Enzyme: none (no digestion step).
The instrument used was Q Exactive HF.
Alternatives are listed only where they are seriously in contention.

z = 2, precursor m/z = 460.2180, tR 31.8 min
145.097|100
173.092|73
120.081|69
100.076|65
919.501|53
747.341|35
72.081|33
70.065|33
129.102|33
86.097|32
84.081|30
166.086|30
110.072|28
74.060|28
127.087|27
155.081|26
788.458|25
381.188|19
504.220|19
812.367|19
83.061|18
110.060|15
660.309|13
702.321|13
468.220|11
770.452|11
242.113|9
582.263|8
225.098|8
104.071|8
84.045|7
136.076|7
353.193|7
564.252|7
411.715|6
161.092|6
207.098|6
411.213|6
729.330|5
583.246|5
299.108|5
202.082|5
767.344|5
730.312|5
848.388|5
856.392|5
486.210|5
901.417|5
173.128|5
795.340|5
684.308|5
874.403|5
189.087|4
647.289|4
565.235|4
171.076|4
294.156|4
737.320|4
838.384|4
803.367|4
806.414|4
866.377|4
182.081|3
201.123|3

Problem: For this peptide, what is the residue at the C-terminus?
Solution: Phenylalanine (F).

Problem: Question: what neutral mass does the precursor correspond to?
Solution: Computed: 918.421 Da. Method: (m/z − 1.00728) × 2.

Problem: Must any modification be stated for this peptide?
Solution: No modifications to list.

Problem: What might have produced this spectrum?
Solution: ATSGVHSNF
Certainty: 99%

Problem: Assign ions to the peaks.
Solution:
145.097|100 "a2"
173.092|73 "b2"
120.081|69 "Imm-F"
100.076|65 "unknown"
919.501|53 "unknown"
747.341|35 "y7"
72.081|33 "Imm-V"
70.065|33 "unknown"
129.102|33 "unknown"
86.097|32 "unknown"
84.081|30 "unknown"
166.086|30 "y1"
110.072|28 "Imm-H"
74.060|28 "Imm-T"
127.087|27 "unknown"
155.081|26 "b2-H2O"
788.458|25 "unknown"
381.188|19 "SGVH internal"
504.220|19 "y4"
812.367|19 "unknown"
83.061|18 "unknown"
110.060|15 "unknown"
660.309|13 "y6"
702.321|13 "unknown"
468.220|11 "unknown"
770.452|11 "unknown"
242.113|9 "b3-H2O"
582.263|8 "unknown"
225.098|8 "HS internal"
104.071|8 "unknown"
84.045|7 "unknown"
136.076|7 "unknown"
353.193|7 "unknown"
564.252|7 "unknown"
411.715|6 "unknown"
161.092|6 "TS-CO internal"
207.098|6 "unknown"
411.213|6 "unknown"
729.330|5 "y7-H2O"
583.246|5 "unknown"
299.108|5 "unknown"
202.082|5 "SN internal"
767.344|5 "unknown"
730.312|5 "y7-NH3"
848.388|5 "y8"
856.392|5 "unknown"
486.210|5 "y4-H2O"
901.417|5 "unknown"
173.128|5 "unknown"
795.340|5 "unknown"
684.308|5 "unknown"
874.403|5 "unknown"
189.087|4 "TS internal"
647.289|4 "unknown"
565.235|4 "unknown"
171.076|4 "TS-H2O internal"
294.156|4 "GVH internal"
737.320|4 "b8-NH3"
838.384|4 "unknown"
803.367|4 "unknown"
806.414|4 "unknown"
866.377|4 "unknown"
182.081|3 "unknown"
201.123|3 "unknown"

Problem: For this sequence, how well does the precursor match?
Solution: Calculation gives m/z 460.2170, hence an error of +2.1 ppm.

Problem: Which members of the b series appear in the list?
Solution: b2.

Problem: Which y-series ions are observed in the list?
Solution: y1, y4, y6, y7 and y8.